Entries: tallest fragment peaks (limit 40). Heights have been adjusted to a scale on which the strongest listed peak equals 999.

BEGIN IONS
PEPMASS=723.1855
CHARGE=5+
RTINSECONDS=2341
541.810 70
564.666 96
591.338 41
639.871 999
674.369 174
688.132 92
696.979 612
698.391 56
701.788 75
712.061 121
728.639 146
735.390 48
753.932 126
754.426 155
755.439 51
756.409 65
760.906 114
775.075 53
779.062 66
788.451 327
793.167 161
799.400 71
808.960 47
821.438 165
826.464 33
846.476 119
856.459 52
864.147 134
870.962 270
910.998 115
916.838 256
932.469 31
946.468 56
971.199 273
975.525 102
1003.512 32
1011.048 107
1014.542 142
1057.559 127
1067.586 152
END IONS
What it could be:
1. MPTLEEYGTNLTKLAEEGKLDPVVGRQPQIER (confidence 90%)
Modifications: none; Elemental formula: C157H259N43O52S; Theoretical neutral mass: 3610.8665 Da; Precursor mass error: +6.8 ppm; Explained intensity: 65%; Backbone bonds with an ion: 14 of 31; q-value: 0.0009; Neutral mass: 3610.891 Da; Order not fixed by the main ion series: P2-E6, G8-T9, N10-L11, T12-K13, G18-K19, L20-D21, V24-R32
Peak labels: y9++ at 541.81 | y15+++ at 564.67 | y10++ at 591.34 | y11++ at 639.87 | y18+++ at 674.37 | y31^5 at 696.98 | y19+++ at 712.06 | y13++ at 753.93 | y21+++ at 788.45 | y14-H2O++ at 808.96 | y15++ at 846.48 | y23+++ at 864.15 | y16++ at 911.00 | y25+++ at 916.84 | y26+++ at 971.20 | y17++ at 975.53 | y18++ at 1011.05 | y19++ at 1067.59

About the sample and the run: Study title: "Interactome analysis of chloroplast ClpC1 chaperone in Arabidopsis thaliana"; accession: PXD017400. Species: Arabidopsis thaliana. Experimental condition: material: rosette leaf, StrepTactin affinity eluate. Enzyme used for proteolysis: trypsin. Instrument | Q Exactive.